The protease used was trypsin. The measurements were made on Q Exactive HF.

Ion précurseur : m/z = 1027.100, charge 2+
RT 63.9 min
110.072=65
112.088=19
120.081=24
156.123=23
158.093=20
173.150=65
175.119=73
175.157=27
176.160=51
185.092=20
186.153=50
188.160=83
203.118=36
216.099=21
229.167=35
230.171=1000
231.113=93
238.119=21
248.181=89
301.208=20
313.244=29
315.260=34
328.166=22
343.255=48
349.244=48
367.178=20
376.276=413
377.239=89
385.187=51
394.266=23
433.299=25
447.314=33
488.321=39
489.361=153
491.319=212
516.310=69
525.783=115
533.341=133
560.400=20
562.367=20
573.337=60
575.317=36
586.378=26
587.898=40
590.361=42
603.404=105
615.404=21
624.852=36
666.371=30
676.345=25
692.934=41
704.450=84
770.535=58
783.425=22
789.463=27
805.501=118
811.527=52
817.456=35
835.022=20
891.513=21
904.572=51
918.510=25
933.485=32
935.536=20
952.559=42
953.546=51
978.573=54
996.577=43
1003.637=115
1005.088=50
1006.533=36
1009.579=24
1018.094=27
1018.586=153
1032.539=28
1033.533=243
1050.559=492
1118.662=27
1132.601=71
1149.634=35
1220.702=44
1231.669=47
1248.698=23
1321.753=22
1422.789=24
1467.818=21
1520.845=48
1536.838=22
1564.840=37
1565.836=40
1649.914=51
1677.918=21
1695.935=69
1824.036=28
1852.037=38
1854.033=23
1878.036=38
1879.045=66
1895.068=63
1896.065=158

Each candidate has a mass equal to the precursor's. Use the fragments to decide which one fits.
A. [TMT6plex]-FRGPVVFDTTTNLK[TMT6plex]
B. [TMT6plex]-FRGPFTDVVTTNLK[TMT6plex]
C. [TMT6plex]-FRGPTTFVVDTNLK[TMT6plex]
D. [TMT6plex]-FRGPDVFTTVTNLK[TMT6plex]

B ([TMT6plex]-FRGPFTDVVTTNLK[TMT6plex]). In terms of matched b and y ions, the counts are 13 for A, 21 for B, 10 for C and 13 for D.

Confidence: high, 99%
Peak assignments: 112.09: immonium R-NH3; 120.08: immonium F; 216.10: TN internal; 230.17: intact tag; 349.24: a1; 376.28: y1; 377.24: b1; 489.36: y2; 516.31: b2-NH3; 525.78: b7(2+); 533.34: b2; 562.37: a3; 573.34: b3-NH3; 575.32: b8(2+); 586.38: y3-NH3; 590.36: b3; 603.40: y3; 624.85: b9(2+); 666.37: b10-H2O(2+); 704.45: y4; 805.50: y5; 817.46: b5-NH3; 904.57: y6; 918.51: b6-NH3; 935.54: b6; 1003.64: y7; 1018.09: precursor-H2O(2+); 1018.59: precursor-NH3(2+); 1032.54: b7-H2O; 1033.53: b7-NH3; 1050.56: b7; 1118.66: y8; 1132.60: b8-NH3; 1149.63: b8; 1220.70: a9; 1231.67: b9-NH3; 1248.70: b9; 1520.85: y12; 1536.84: a12; 1564.84: b12; 1565.84: b12+i; 1649.91: a13; 1677.92: b13